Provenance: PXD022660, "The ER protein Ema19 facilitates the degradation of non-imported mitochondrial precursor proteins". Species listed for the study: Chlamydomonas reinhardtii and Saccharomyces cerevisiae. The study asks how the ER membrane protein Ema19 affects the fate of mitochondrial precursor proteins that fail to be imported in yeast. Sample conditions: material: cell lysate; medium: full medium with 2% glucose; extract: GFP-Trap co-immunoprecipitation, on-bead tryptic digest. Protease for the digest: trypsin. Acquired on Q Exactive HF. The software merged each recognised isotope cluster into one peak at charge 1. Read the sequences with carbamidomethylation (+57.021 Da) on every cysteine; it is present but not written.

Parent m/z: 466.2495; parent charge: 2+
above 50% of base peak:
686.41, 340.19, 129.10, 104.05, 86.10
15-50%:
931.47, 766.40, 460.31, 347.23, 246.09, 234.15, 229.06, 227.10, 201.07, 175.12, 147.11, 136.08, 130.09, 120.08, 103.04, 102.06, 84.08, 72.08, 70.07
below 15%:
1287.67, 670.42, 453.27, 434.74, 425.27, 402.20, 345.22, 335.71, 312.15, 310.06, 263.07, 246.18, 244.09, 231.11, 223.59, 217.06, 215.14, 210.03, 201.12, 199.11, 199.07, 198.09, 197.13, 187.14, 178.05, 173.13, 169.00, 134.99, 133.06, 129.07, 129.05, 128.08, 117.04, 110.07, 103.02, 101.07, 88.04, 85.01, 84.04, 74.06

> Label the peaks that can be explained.
686.41 y6
104.05 imm M
86.10 imm L/I
340.19 internal PEI
129.10 y1-H2O
147.11 y1
70.07 imm P
229.06 b2-NH3
246.09 b2
84.08 imm K-NH3
234.15 y2
130.09 y1-NH3
347.23 y3
102.06 imm E
460.31 y4
84.04 imm E-H2O
453.27 internal PEII

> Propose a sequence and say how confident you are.
MNPEIISK
Certainty: 99%

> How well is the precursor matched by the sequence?
The computed m/z is 466.2495; the error is therefore 0.0 ppm.

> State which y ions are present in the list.
y1, y2, y3, y4 and y6.

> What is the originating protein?
Transcription elongation factor SPT5 (SPT5, P27692, Saccharomyces cerevisiae), residues 771 to 778.

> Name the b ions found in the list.
b2.